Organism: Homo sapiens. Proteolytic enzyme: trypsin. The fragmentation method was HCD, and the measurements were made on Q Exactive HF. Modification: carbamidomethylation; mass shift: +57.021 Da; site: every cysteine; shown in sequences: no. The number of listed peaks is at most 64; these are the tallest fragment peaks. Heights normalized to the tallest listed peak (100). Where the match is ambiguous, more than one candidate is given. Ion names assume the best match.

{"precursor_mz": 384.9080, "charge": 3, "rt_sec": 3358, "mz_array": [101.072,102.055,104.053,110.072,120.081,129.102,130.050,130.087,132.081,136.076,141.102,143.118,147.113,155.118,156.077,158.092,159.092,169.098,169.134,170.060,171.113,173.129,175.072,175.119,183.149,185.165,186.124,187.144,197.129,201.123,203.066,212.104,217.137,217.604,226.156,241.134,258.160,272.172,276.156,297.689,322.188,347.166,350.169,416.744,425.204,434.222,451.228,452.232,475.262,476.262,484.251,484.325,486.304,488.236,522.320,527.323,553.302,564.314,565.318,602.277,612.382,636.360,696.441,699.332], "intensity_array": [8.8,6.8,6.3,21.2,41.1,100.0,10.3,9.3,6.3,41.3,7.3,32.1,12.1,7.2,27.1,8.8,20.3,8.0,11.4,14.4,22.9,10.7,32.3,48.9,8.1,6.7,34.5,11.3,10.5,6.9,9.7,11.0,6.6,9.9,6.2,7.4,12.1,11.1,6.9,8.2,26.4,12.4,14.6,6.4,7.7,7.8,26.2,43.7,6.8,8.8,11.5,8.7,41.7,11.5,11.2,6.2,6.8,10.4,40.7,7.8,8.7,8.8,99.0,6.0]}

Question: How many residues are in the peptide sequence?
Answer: Number of residues: 11.

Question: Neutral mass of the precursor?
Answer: 1151.702 Da, the result of (m/z minus 1.00728) times 3.

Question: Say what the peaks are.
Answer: 175.119 y1, 486.304 y4, 696.441 y6, 527.323 y10 2+, 171.113 b2, 158.092 y1-NH3, 186.124 y3-H2O 2+, 143.118 a2

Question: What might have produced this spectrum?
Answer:
1) VATGKPIPTIR (firm, 98%)